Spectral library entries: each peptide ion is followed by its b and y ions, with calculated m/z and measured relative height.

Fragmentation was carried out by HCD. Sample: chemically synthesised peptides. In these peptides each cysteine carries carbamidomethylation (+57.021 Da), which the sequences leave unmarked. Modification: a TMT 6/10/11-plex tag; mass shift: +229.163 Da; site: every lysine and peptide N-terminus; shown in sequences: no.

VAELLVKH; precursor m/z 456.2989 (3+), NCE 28
156.077	0.47 [y1]
257.171	0.10 [y2^2]
306.705	0.11 [y3^2]
329.239	0.02 [b1]
363.247	0.04 [y4^2]
400.276	0.03 [b2]
419.789	0.04 [y5^2]
513.335	0.35 [y2]
529.318	0.25 [b3]
606.410	1.00 [b7^2]
612.403	0.16 [y3]
642.402	0.43 [b4]
725.487	0.04 [y4]
755.486	0.36 [b5]
854.555	0.06 [b6]

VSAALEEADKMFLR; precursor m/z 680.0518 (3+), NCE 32
175.119	0.91 [y1]
288.203	0.03 [y2]
329.239	0.19 [b1]
416.271	0.08 [b2]
435.271	0.03 [y3]
462.289	1.00 [y5^2]
487.308	0.07 [b3]
555.321	0.32 [y7^2]
558.345	0.22 [b4]
566.312	0.04 [y4]
619.842	0.24 [y8^2]
671.429	0.15 [b5]
736.922	0.15 [b10^2]
740.905	0.04 [y10^2]
776.424	0.10 [y11^2]
800.472	0.18 [b6]
802.442	0.17 [b11^2]
811.942	0.07 [y12^2]
855.458	0.39 [y13^2]
875.976	0.24 [b12^2]
923.570	0.05 [y5]
929.514	0.16 [b7]
932.518	0.89 [b13^2]
1000.551	0.20 [b8]
1115.578	0.34 [b9]

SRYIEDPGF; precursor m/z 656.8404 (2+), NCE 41
166.086	0.09 [y1]
223.108	0.05 [y2]
317.202	0.03 [b1]
320.160	0.15 [y3]
375.229	0.05 [b4^2]
439.750	0.31 [b5^2]
473.303	0.07 [b2]
497.264	1.00 [b6^2]
574.301	0.03 [b8^2]
636.367	0.03 [b3]
749.451	0.04 [b4]
878.493	0.12 [b5]
993.520	0.19 [b6]

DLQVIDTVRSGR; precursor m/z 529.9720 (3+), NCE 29
338.198	1.00 [y6^2]
345.197	0.06 [b1]
586.340	0.06 [b3]
685.408	0.06 [b4]
913.519	0.06 [b6]

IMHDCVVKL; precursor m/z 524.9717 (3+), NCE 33
132.102	0.02 [y1]
306.180	0.19 [b3^2]
343.254	0.07 [b1]
363.694	0.51 [b4^2]
443.709	1.00 [b5^2]
474.295	0.29 [b2]
489.360	0.64 [y2]
493.243	0.31 [b6^2]
542.778	0.08 [b7^2]
550.310	0.03 [y7^2]
588.428	0.76 [y3]
611.354	0.15 [b3]
687.497	0.24 [y4]
726.381	0.13 [b4]
847.527	0.15 [y5]
886.411	0.02 [b5]
962.554	0.06 [y6]
985.480	0.03 [b6]
1084.548	0.01 [b7]

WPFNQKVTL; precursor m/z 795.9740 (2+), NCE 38
416.250	1.00 [b1]
513.302	0.03 [b2]
588.353	0.05 [y8^2]
630.369	0.32 [b6^2]
660.371	0.05 [b3]
679.903	0.18 [b7^2]
689.476	0.16 [y4]
730.427	0.10 [b8^2]
774.414	0.06 [b4]
817.534	0.09 [y5]
902.472	0.06 [b5]
931.577	0.12 [y6]
1078.646	0.10 [y7]
1175.699	0.91 [y8]

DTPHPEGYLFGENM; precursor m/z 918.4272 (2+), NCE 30
150.058	0.03 [y1]
264.101	0.14 [y2]
345.197	0.13 [b1]
393.144	0.01 [y3]
446.245	0.18 [b2]
450.165	0.03 [y4]
482.240	0.38 [b7^2]
543.298	0.02 [b3]
563.772	1.00 [b8^2]
597.234	0.07 [y5]
620.314	0.67 [b9^2]
680.357	0.83 [b4]
693.848	0.23 [b10^2]
710.318	0.04 [y6]
722.359	0.13 [b11^2]
777.409	0.01 [b5]
786.880	0.23 [b12^2]
843.902	0.13 [b13^2]
906.452	0.07 [b6]
963.473	0.04 [b7]
1126.537	0.08 [b8]
1156.498	0.07 [y10]
1239.621	0.06 [b9]
1386.689	0.02 [b10]
1572.753	0.01 [b12]

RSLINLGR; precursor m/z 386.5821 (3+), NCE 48
175.119	1.00 [y1]
193.639	0.86 [b1^2]
232.140	0.54 [y2]
237.155	0.46 [b2^2]
293.697	0.21 [b3^2]
345.224	0.33 [y3]
350.239	0.09 [b4^2]
386.271	0.09 [b1]
407.261	0.22 [b5^2]
459.267	0.52 [y4]
473.303	0.06 [b2]
572.352	0.15 [y5]
586.387	0.08 [b3]
685.436	0.04 [y6]
699.471	0.04 [b4]
772.468	0.08 [y7]
813.514	0.04 [b5]

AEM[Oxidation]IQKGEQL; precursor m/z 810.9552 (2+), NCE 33
260.160	0.06 [y2]
301.207	0.59 [b1]
430.250	0.72 [b2]
577.285	0.21 [b3]
588.347	0.53 [b6^2]
616.857	0.15 [b7^2]
681.379	0.91 [b8^2]
690.369	0.24 [b4]
745.408	1.00 [b9^2]
818.428	0.20 [b5]
931.541	0.36 [y6]
1044.625	0.18 [y7]
1191.661	0.08 [y8]
1320.703	0.08 [y9]
1361.750	0.02 [b8]

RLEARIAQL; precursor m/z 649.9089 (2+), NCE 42
132.102	0.19 [y1]
260.160	0.17 [y2]
331.198	0.09 [y3]
350.221	0.05 [b4^2]
386.271	0.69 [b1]
428.272	0.86 [b5^2]
484.814	0.20 [b6^2]
520.332	0.72 [b7^2]
584.362	0.48 [b8^2]
628.398	0.53 [b3]
671.420	1.00 [y6]
699.435	0.16 [b4]
800.462	0.50 [y7]
855.536	0.05 [b5]
913.547	0.61 [y8]

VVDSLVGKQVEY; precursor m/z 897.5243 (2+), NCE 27
329.239	0.26 [b1]
428.307	0.15 [b2]
538.251	0.01 [y4]
543.334	0.59 [b3]
628.903	0.19 [b8^2]
630.366	0.10 [b4]
692.932	0.44 [b9^2]
742.466	0.68 [b10^2]
743.450	0.20 [b5]
806.987	1.00 [b11^2]
842.518	0.28 [b6]
895.509	0.06 [y5]
899.540	0.06 [b7]
952.530	0.34 [y6]
1051.599	0.16 [y7]
1164.683	0.05 [y8]
1251.715	0.45 [y9]
1366.742	0.16 [y10]
1465.810	0.24 [y11]

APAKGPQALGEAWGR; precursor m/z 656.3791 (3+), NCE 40
175.119	0.45 [y1]
232.140	0.12 [y2]
301.207	1.00 [b1]
398.260	0.06 [b2]
413.781	0.19 [b4^2]
418.220	0.10 [y3]
442.292	0.23 [b5^2]
469.297	0.11 [b3]
489.257	0.47 [y4]
490.818	0.02 [b6^2]
542.780	0.01 [y10^2]
554.848	0.40 [b7^2]
590.366	0.37 [b8^2]
618.299	0.05 [y5]
646.908	0.16 [b9^2]
675.321	0.28 [y6]
675.419	0.16 [b10^2]
739.940	0.37 [b11^2]
749.920	0.12 [y12^2]
775.459	0.14 [b12^2]
785.439	0.09 [y13^2]
788.405	0.22 [y7]
826.555	0.03 [b4]
833.965	0.85 [y14^2]
859.442	0.23 [y8]
897.009	0.07 [b14^2]
987.501	0.07 [y9]
1084.553	0.26 [y10]
1108.688	0.02 [b7]
1141.575	0.47 [y11]
1498.833	0.02 [y12]
1569.870	0.01 [y13]